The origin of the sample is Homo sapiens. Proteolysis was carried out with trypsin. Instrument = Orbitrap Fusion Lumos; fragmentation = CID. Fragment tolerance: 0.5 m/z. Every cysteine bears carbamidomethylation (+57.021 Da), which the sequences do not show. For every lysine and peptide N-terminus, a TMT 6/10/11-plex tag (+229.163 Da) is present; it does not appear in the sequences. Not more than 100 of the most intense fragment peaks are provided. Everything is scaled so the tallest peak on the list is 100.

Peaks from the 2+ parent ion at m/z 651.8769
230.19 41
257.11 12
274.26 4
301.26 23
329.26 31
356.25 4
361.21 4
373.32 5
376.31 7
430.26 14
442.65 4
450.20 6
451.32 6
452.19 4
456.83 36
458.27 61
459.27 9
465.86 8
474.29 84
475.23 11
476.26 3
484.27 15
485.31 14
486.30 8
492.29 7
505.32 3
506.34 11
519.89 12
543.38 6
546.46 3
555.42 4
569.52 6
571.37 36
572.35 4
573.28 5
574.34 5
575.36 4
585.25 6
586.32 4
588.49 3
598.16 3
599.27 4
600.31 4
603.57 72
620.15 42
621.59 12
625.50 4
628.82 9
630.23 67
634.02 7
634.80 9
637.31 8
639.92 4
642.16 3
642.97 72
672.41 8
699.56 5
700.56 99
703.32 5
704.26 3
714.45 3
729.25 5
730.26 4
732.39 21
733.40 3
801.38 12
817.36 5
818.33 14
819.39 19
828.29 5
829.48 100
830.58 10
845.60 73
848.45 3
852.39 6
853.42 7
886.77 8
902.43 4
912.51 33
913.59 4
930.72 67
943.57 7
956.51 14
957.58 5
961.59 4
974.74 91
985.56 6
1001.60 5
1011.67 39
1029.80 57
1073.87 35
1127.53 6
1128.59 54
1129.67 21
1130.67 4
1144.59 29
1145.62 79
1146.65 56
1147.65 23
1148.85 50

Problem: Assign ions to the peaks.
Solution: 274.26 is y2 +VR, 373.32 is y3 +V, 474.29 is y4 +T, 603.57 is y5 +E, 732.39 is y6 +E, 845.60 is y7 +L, 974.74 is y8 +E, 329.26 is b1 +V, 458.27 is b2 +E, 571.37 is b3 +L, 700.56 is b4 +E, 829.48 is b5 +E, 930.72 is b6 +T, 1029.80 is b7 +V, 1128.59 is b8 +V, 257.11 is y2-NH3, 356.25 is y3-NH3, 714.45 is y6-H2O, 956.51 is y8-H2O, 912.51 is b6-H2O, 1011.67 is b7-H2O, 301.26 is a1, 430.26 is a2, 543.38 is a3, 672.41 is a4, 642.97 is parent-H2O²⁺, 459.27 is b2 isotope, 475.23 is y4 isotope, 572.35 is b3 isotope, 733.40 is y6 isotope, 830.58 is b5 isotope, 913.59 is b6-H2O isotope, 1129.67 is b8 isotope

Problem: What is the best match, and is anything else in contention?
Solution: VELEETVVR - 0.99

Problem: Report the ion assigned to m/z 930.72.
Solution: m/z: 930.72 | Ion: b6 | Description: the first 6 residues (VELEET), charge 1+

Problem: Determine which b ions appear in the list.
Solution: b1, b2, b3, b4, b5, b6, b7 and b8.